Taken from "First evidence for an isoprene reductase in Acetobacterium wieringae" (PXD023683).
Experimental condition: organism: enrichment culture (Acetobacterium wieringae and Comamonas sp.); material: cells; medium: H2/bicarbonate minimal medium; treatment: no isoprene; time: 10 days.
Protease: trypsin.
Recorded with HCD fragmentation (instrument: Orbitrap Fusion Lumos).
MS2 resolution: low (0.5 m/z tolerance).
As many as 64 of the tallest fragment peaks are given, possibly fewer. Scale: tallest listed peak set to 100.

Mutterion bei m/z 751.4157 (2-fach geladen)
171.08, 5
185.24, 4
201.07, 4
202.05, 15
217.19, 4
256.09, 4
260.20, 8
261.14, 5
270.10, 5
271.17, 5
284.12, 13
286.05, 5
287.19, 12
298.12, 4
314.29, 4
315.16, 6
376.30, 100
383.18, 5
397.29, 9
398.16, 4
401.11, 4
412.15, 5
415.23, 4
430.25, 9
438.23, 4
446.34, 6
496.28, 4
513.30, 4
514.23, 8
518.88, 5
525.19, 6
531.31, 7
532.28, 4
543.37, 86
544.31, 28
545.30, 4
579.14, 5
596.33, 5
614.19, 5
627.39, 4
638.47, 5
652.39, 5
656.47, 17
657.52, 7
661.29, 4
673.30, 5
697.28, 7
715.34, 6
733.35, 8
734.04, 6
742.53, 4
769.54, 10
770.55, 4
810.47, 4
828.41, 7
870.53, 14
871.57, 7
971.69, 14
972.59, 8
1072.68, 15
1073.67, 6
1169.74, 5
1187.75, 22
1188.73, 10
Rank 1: SGGLDTTTIIPWLK, probability 99%
PTMs: none
Chemical formula: C69H112N16O21
Matched intensity: 73%
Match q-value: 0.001
Observed mass: 1500.817 Da
Ion assignments:
171.08, 5 (none)
185.24, 4 (none)
201.07, 4 (none)
202.05, 15 (b3)
217.19, 4 (none)
256.09, 4 (none)
260.20, 8 (y2)
261.14, 5 (none)
270.10, 5 (none)
271.17, 5 (none)
284.12, 13 (none)
286.05, 5 (none)
287.19, 12 (a4)
298.12, 4 (none)
314.29, 4 (none)
315.16, 6 (b4)
376.30, 100 (y6-H2O++)
383.18, 5 (none)
397.29, 9 (none)
398.16, 4 (none)
401.11, 4 (none)
412.15, 5 (b5-H2O)
415.23, 4 (none)
430.25, 9 (b5)
438.23, 4 (none)
446.34, 6 (y3)
496.28, 4 (none)
513.30, 4 (b6-H2O)
514.23, 8 (none)
518.88, 5 (none)
525.19, 6 (none)
531.31, 7 (b6)
532.28, 4 (none)
543.37, 86 (y4)
544.31, 28 (y4 isotope)
545.30, 4 (none)
579.14, 5 (none)
596.33, 5 (none)
614.19, 5 (none)
627.39, 4 (none)
638.47, 5 (y5-H2O)
652.39, 5 (none)
656.47, 17 (y5)
657.52, 7 (y5 isotope)
661.29, 4 (none)
673.30, 5 (none)
697.28, 7 (none)
715.34, 6 (b8-H2O)
733.35, 8 (b8)
734.04, 6 (none)
742.53, 4 (precursor-H2O++)
769.54, 10 (y6)
770.55, 4 (y6 isotope)
810.47, 4 (none)
828.41, 7 (b9-H2O)
870.53, 14 (y7)
871.57, 7 (y7 isotope)
971.69, 14 (y8)
972.59, 8 (y8 isotope)
1072.68, 15 (y9)
1073.67, 6 (y9 isotope)
1169.74, 5 (y10-H2O)
1187.75, 22 (y10)
1188.73, 10 (y10 isotope)